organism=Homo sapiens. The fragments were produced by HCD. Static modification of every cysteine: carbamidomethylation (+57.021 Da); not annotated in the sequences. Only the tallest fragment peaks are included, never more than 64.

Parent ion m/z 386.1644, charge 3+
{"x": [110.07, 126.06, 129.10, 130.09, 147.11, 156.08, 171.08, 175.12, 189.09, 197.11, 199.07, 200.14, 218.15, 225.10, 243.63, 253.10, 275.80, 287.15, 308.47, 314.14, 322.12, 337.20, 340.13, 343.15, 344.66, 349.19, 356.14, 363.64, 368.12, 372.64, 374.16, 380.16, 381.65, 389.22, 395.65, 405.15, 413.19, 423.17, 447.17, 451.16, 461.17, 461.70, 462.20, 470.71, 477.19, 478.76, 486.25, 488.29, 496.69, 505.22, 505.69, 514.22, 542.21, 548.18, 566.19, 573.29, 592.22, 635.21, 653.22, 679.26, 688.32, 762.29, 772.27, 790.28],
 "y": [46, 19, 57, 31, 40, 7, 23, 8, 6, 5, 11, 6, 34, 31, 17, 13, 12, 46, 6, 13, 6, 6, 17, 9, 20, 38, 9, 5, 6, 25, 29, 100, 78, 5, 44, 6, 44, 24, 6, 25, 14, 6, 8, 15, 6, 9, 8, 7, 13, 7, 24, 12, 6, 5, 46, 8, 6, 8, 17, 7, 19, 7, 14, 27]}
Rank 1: ESN[+0.9840]HDSHMAK 99%
Formula: C45H69N15O19S; Calculated monoisotopic mass: 1155.4615 Da; Precursor mass error: +8.5 ppm; Bonds covered: 9 of 9; Protein match: Na(+)/H(+) exchange regulatory cofactor NHE-RF3 (PDZK1, Q5T2W1); Protein positions: 491-500; Organism: Homo sapiens; Observed mass: 1155.471 Da
Fragment annotation:
m/z 110.07: H immonium
m/z 129.10: y1-H2O
m/z 130.09: y1-NH3
m/z 147.11: y1
m/z 189.09: a2
m/z 197.11: internal SH-CO
m/z 199.07: b2-H2O
m/z 200.14: y2-H2O
m/z 218.15: y2
m/z 225.10: internal SH
m/z 243.63: y4++
m/z 253.10: internal N[+0.9840]H
m/z 275.80: y7+++
m/z 287.15: y5++
m/z 314.14: y8+++
m/z 322.12: internal SN[+0.9840]H-H2O
m/z 340.13: internal SN[+0.9840]H
m/z 343.15: y9+++
m/z 344.66: y6++
m/z 349.19: y3
m/z 356.14: internal SHM
m/z 368.12: internal N[+0.9840]HD
m/z 380.16: precursor-H2O+++
m/z 395.65: b7-H2O++
m/z 413.19: y7++
m/z 451.16: b4-H2O
m/z 461.17: b8-H2O++
m/z 461.70: y8-H2O++
m/z 462.20: y8-NH3++
m/z 470.71: y8++
m/z 477.19: internal HDSH
m/z 486.25: y4
m/z 496.69: b9-H2O++
m/z 505.22: y9-H2O++
m/z 505.69: b9++
m/z 514.22: y9++
m/z 566.19: b5-H2O
m/z 573.29: y5
m/z 653.22: b6-H2O
m/z 688.32: y6
m/z 790.28: b7-H2O